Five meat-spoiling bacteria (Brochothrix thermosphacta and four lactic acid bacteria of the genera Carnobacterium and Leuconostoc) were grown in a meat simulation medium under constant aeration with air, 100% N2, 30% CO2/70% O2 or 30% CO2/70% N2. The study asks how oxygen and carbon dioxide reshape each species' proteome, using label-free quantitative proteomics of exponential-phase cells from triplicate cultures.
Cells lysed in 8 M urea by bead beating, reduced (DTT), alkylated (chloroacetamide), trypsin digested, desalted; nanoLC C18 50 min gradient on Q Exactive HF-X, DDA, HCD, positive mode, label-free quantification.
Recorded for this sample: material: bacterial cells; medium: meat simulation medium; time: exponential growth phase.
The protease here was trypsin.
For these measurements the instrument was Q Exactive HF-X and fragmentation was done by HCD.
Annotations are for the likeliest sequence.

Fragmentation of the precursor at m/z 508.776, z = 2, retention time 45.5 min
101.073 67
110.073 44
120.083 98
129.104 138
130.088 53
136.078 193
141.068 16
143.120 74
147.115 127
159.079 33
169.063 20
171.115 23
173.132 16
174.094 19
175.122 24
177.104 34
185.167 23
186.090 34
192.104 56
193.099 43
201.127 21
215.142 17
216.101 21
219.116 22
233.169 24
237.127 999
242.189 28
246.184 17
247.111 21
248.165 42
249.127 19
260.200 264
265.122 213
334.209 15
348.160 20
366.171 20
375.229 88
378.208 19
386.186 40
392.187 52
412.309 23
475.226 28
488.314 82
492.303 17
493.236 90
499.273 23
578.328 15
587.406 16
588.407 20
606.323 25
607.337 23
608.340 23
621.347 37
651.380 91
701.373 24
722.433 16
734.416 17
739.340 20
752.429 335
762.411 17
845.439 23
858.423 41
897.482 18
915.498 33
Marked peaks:
147.115 → y1
260.200 → y2
375.229 → y3
488.314 → y4
651.380 → y5
752.429 → y6
915.498 → y7
265.122 → b2
366.171 → b3
129.104 → y1-H2O
130.088 → y1-NH3
242.189 → y2-H2O
734.416 → y6-H2O
897.482 → y7-H2O
247.111 → b2-H2O
348.160 → b3-H2O
739.340 → b6-H2O
237.127 → a2
378.208 → int(TYL)
392.187 → int(YLD)
493.236 → int(TYLD)
136.078 → imm. Y
Sequence: TYTYLDLK
How sure: 0.99
Modifications: none | Formula: C48H73N9O15 | Monoisotopic mass: 1015.5226 Da | Share of listed intensity explained: 70% | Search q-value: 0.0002 | Protein: D-alanine--D-alanyl carrier protein ligase (dltA, A0AAW9K4U0) | Location: 28-35 | Measured neutral mass: 1015.537 Da | Residues the ladder does not order: none